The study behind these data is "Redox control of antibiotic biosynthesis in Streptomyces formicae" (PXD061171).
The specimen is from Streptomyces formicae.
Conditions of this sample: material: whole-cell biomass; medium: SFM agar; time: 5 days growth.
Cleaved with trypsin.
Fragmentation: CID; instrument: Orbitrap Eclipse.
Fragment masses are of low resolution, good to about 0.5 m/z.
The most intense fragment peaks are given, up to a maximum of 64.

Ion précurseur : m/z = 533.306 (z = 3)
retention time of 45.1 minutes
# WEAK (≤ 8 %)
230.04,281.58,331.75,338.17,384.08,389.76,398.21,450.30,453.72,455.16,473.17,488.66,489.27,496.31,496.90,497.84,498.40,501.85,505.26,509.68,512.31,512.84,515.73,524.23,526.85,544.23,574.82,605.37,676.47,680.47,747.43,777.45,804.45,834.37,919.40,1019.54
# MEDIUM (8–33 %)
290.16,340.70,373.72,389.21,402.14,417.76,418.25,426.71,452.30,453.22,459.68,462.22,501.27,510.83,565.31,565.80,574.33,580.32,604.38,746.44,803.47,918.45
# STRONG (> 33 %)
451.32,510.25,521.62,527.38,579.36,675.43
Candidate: [+304.2071]-EAVAAGDTQK[+304.2071] - 99%
Mods: a TMTpro tag on the N-terminus and a TMTpro tag on K10; Monoisotopic mass: 1596.8968 Da; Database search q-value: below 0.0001; Protein match: Small ribosomal subunit protein bS20 (rpsT, A0A291Q886); Organism: Streptomyces formicae; Precursor neutral mass: 1596.896 Da; Order taken from the database: E1-A2
Peak annotations:
* 451.32 = y(1)+ +K[+304.2071]
* 579.36 = y(2)+ +Q
* 290.16 = y(2)++
* 680.47 = y(3)+ +T
* 340.70 = y(3)++
* 398.21 = y(4)++ +D
* 426.71 = y(5)++ +G
* 462.22 = y(6)++ +A
* 497.84 = y(7)++ +A
* 505.26 = b(2)+ +[+304.2071]-EA
* 604.38 = b(3)+ +V
* 675.43 = b(4)+ +A
* 746.44 = b(5)+ +A
* 373.72 = b(5)++
* 803.47 = b(6)+ +G
* 402.14 = b(6)++
* 918.45 = b(7)+ +D
* 459.68 = b(7)++
* 1019.54 = b(8)+ +T
* 510.25 = b(8)++
* 777.45 = y(4)-H2O+
* 417.76 = y(5)-H2O++
* 453.22 = y(6)-H2O++
* 501.27 = b(8)-H2O++
* 565.31 = b(9)-H2O++
* 527.38 = p-H2O+++
* 452.30 = y(1)+ isotope
* 580.32 = y(2)+ isotope
* 605.37 = b(3)+ isotope
* 676.47 = b(4)+ isotope
* 747.43 = b(5)+ isotope
* 804.45 = b(6)+ isotope
* 919.40 = b(7)+ isotope